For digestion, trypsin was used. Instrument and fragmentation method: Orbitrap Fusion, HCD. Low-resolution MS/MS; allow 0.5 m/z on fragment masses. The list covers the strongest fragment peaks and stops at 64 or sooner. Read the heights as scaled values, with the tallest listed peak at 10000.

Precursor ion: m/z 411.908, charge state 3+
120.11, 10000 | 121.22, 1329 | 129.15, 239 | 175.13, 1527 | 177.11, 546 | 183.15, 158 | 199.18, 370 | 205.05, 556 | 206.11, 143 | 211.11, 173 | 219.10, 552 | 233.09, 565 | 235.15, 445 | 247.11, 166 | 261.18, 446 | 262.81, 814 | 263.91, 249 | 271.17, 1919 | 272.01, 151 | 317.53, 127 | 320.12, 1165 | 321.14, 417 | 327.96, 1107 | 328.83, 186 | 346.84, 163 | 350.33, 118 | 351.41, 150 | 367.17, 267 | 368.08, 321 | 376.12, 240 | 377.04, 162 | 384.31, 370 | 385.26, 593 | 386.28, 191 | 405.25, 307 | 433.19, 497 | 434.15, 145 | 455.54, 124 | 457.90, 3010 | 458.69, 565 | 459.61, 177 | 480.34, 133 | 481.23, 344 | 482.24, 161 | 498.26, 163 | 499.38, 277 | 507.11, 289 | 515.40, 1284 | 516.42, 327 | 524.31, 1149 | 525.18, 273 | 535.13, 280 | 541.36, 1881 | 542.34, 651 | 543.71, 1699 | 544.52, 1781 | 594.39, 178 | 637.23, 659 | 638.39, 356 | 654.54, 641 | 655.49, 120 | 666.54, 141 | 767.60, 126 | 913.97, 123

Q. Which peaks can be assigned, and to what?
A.
120.11: F immonium
175.13: y1
177.11: a2
205.05: b2
271.17: y4^2
320.12: b3
327.96: y5^2
384.31: y6^2
457.90: y7^2
515.40: y8^2
524.31: y4-17
525.18: y4-17+i
541.36: y4
542.34: y4+i
543.71: y9^2
654.54: y5
655.49: y5+i

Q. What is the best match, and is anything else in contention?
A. {"FGDFIIPIRR": "high"}

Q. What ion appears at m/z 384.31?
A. Peak m/z 384.31 -> y6^2: the last 6 residues (IIPIRR), charge 2+.

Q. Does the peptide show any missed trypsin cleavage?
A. missed=1; after R9.